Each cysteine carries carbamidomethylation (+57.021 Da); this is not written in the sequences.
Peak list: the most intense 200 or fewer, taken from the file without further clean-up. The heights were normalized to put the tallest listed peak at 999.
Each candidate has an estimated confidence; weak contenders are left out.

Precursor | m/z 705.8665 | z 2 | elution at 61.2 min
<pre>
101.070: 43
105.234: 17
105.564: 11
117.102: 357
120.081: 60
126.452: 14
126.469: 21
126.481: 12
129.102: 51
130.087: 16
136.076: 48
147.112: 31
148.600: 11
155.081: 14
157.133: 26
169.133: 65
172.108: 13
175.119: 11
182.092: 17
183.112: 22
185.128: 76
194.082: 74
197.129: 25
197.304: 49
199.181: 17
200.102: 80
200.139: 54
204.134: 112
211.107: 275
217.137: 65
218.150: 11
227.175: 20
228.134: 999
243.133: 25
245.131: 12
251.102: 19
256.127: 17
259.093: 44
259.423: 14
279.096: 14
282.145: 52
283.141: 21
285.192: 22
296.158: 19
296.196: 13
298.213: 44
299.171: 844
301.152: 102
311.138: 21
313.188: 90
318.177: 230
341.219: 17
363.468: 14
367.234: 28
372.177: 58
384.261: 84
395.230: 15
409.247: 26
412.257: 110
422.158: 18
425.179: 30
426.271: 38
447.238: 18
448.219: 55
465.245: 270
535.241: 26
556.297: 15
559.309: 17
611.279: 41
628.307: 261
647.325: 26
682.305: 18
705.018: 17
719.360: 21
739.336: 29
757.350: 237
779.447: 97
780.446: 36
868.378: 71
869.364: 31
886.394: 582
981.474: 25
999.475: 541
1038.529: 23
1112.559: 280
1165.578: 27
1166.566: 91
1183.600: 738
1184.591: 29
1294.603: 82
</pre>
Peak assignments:
mz,ion
147.112,y_1+ +K
204.134,y_2+ +G
318.177,y_3+ +N
465.245,y_4+ +F
628.307,y_5+ +Y
757.350,y_6+ +E
886.394,y_7+ +E
999.475,y_8+ +I
1112.559,y_9+ +L
1183.600,y_10+ +A
228.134,b_2+ +VQ
299.171,b_3+ +A
412.257,b_4+ +L
129.102,y_1-H2O+
130.087,y_1-NH3+
301.152,y_3-NH3+
447.238,y_4-H2O+
448.219,y_4-NH3+
611.279,y_5-NH3+
739.336,y_6-H2O+
868.378,y_7-H2O+
869.364,y_7-NH3+
981.474,y_8-H2O+
1165.578,y_10-H2O+
1166.566,y_10-NH3+
647.325,y_11-H2O++
211.107,b_2-NH3+
282.145,b_3-NH3+
395.230,b_4-NH3+
200.139,a_2+
384.261,a_4+
157.133,internal AL-CO
172.108,internal QA-CO
185.128,internal AL
199.181,internal LI-CO
200.102,internal QA
227.175,internal LI
243.133,internal IE
259.093,internal EE
298.213,internal ALI
311.138,internal YF
313.188,internal QAL
372.177,internal IEE
422.158,internal EEY
425.179,internal YFN
426.271,internal QALI
535.241,internal IEEY
101.070,imm. Q
120.081,imm. F
136.076,imm. Y
Assignment: VQALIEEYFNGK - almost certain
PTMs: none
Molecular formula: C65H99N15O20
Calculated monoisotopic mass: 1409.7191 Da
Share of listed intensity explained: 84%
Cleavages seen: 10 of 11
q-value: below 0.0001
Protein match: Endoplasmic reticulum chaperone BiP (SMACR_06157, A0A8S8ZYZ2)
Residues whose order the peaks leave open: V1-Q2

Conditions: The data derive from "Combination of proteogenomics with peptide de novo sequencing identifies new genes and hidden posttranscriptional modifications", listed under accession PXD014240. Source species: Sordaria macrospora. Conditions of this sample: strain: R19027 (wild type); genotype: wild type; genome: PRJNA391581; material: mycelium; time: 7 days; medium: BMM liquid medium; method: trypsin digestion, pH 8. Enzyme used for proteolysis: trypsin.